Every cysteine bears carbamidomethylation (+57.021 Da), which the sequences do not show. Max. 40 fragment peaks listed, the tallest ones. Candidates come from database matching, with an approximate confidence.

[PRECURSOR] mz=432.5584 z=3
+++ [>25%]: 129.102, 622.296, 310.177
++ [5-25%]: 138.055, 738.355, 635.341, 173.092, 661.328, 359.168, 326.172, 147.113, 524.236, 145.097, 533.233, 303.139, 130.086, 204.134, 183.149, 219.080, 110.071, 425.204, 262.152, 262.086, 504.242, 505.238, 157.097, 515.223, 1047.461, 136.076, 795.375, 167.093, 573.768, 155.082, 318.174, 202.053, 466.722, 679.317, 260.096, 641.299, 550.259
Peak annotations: y1-H2O 129.102 | y1-NH3 130.086 | imm(Y) 136.076 | y1 147.113 | y2 310.177 | y5^2+ 318.174 | int PID 326.172 | b3 359.168 | y3 425.204 | a5 505.238 | b5-H2O 515.223 | b5 533.233 | y5 635.341 | b6 661.328
Suggested sequence: SRN[Deamidated]SSKPIDYK, 99%
PTMs: deamidation on N3
Formula: C55H90N16O20
Theoretical neutral mass: 1294.6517 Da
Error: +1.3 ppm
Explained intensity: 51%
Precursor neutral mass: 1294.653 Da
Residues the ladder does not order: S1-N3, P7-I8

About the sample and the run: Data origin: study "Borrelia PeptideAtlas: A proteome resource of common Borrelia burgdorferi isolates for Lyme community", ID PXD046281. The sample derives from Borreliella burgdorferi. Conditions of this sample: run type: fraction series; strain: B31-5A4; extract: total proteome, high pH reversed-phase fractionation; fraction: fraction 10.